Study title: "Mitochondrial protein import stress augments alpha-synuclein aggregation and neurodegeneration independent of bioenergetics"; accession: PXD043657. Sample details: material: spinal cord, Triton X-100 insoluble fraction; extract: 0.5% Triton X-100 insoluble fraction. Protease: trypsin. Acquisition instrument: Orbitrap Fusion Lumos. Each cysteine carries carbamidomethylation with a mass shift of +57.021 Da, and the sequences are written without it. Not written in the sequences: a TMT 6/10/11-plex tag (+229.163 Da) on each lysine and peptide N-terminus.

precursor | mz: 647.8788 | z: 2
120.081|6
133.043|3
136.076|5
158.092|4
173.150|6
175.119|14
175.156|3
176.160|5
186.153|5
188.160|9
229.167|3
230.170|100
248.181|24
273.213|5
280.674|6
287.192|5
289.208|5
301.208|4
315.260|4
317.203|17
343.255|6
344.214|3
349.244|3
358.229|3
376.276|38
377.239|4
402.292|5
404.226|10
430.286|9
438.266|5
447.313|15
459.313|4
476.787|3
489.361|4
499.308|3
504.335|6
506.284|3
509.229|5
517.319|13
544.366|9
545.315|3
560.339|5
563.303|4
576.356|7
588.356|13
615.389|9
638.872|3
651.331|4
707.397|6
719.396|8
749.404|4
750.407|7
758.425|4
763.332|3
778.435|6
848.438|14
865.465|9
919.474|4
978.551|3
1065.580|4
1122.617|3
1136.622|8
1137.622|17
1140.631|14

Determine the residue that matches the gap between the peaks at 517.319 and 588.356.
A gap of 71.037 fits alanine (A), residue mass 71.037.

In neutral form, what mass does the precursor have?
Multiplying (m/z − 1.00728) by 2 gives a neutral mass of 1293.743 Da.

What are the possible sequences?
SLSAMEAK (99%)

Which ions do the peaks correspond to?
cleaved tag 230.170
a1 289.208
b1 317.203
y1 376.276
a2 402.292
b2 430.286
y2 447.313
b3-18 499.308
b3 517.319
y3 576.356
b4 588.356
precursor-18^2 638.872
y4 707.397
b5 719.396
y5 778.435
b6 848.438
y6 865.465
b7 919.474
y7 978.551

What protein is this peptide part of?
Alanine--tRNA ligase, cytoplasmic (Aars1, Q8BGQ7), residues 773 to 780.